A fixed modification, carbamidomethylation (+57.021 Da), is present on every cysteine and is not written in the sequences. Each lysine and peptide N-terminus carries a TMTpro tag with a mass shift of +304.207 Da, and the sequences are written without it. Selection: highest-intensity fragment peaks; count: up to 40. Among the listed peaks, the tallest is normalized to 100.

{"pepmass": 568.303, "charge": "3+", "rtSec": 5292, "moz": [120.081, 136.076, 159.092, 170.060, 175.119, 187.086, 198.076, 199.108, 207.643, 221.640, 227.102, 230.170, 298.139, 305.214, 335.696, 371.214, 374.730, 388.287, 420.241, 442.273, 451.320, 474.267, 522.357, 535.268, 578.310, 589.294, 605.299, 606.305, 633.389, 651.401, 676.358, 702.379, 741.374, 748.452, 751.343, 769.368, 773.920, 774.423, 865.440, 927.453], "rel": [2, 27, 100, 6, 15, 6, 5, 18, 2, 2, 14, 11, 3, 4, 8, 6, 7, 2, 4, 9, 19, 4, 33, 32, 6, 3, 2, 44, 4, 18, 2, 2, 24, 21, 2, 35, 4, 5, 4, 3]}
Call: DDAYWPEAK
How sure: 99%
Calculated monoisotopic mass: 1701.8859 Da; Explained intensity: 79%; Backbone bonds with an ion: 8 of 8; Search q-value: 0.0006; Protein: Scaffold attachment factor B1 (SAFB, Q15424); Protein positions: 720-728; Species: Homo sapiens; Measured neutral mass: 1701.887 Da; Stretches of unproven order: none
Assignments:
  136.076 immonium Y
  159.092 immonium W
  199.108 PE-CO internal
  227.102 PE internal
  298.139 PEA internal
  305.214 whole tag
  374.730 y4++
  420.241 b1+
  451.320 y1+
  522.357 y2+
  535.268 b2+
  578.310 a3+
  606.305 b3+
  633.389 y3-H2O+
  651.401 y3+
  741.374 a4+
  748.452 y4+
  769.368 b4+
Likely interfering peptide: HVEAVYIDIADR (3+), giving y1+ 175.119, y4+ 474.267, y5+ 589.294, y6+ 702.379, y7+ 865.440

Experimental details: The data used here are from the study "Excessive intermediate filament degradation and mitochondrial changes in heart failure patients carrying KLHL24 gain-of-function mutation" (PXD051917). Sample origin: Homo sapiens. The protein sample was treated with trypsin for digestion. How were the spectra acquired? On Orbitrap Exploris 480, using HCD.